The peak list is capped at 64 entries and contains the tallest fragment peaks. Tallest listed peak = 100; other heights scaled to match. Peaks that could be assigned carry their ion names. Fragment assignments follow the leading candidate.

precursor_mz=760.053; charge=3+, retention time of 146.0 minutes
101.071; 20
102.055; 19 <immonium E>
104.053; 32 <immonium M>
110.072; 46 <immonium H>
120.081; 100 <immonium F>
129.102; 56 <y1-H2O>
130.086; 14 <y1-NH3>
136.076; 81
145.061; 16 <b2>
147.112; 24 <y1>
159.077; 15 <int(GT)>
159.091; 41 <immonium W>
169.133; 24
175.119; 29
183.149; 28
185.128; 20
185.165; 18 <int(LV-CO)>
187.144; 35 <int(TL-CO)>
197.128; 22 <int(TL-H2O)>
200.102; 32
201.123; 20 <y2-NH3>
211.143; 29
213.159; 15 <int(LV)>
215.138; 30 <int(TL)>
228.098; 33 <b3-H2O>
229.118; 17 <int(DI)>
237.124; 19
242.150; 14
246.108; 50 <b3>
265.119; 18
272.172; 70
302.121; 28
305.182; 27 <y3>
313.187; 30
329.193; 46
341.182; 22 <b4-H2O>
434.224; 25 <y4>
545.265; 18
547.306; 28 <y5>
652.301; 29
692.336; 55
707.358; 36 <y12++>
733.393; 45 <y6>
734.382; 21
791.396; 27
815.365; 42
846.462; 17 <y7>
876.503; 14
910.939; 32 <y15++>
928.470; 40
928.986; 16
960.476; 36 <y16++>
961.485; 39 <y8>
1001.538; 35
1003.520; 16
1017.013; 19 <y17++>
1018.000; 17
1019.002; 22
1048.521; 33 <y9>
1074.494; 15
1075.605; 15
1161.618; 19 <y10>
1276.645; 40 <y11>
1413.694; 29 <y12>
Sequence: SGTLVM(ox)FIHDISDIWLESAK, 0.99
Modified residues: oxidation on M6
Chemical formula: C103H160N24O32S
Monoisotopic mass: 2277.1351 Da
Backbone bonds with an ion: 15 of 19
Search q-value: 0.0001
Protein: Ceramide synthase 3 (Cers3, Q1A3B0)
Location: 230-249
Taxon: Mus musculus
Precursor neutral mass: 2277.137 Da

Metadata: The specimen is from Mus musculus. Recorded for this sample: genotype: wild type; material: bladder; extract: integral membrane fraction (carbonate-extracted); time: adult. Peptides were generated by digestion with trypsin.